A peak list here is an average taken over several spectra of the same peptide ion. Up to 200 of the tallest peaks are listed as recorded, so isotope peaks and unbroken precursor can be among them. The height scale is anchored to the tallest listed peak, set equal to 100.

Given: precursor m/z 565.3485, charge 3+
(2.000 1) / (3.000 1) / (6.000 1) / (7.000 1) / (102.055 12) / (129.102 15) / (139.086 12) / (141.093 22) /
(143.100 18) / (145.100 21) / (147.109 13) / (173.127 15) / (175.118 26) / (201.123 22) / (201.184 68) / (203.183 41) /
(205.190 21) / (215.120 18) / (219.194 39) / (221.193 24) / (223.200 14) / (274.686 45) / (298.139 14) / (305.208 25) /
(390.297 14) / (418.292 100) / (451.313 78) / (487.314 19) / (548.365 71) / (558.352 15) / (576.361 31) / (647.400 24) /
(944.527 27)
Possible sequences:
#1 [iTRAQ8plex]-ISAADLSLAPK[iTRAQ8plex] (prob. 0.99)
Molecular formula: C62[13C]14H132N18[15N]2O22; Calculated mass: 1693.0235 Da; Matched intensity: 56%; Bond coverage: 5 of 10; Species: Arabidopsis thaliana
Peak labels:
m/z 173.127: int. LS-CO
m/z 201.123: int. LS
m/z 274.686: y2++
m/z 305.208: tag ion
m/z 390.297: a1+
m/z 418.292: b1+
m/z 451.313: y1+
m/z 487.314: b2-H2O+
m/z 548.365: y2+
m/z 558.352: b3-H2O+
m/z 576.361: b3+
m/z 647.400: b4+
m/z 944.527: b7-H2O+

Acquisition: Derived from Arabidopsis thaliana. Precursor fragmentation: HCD.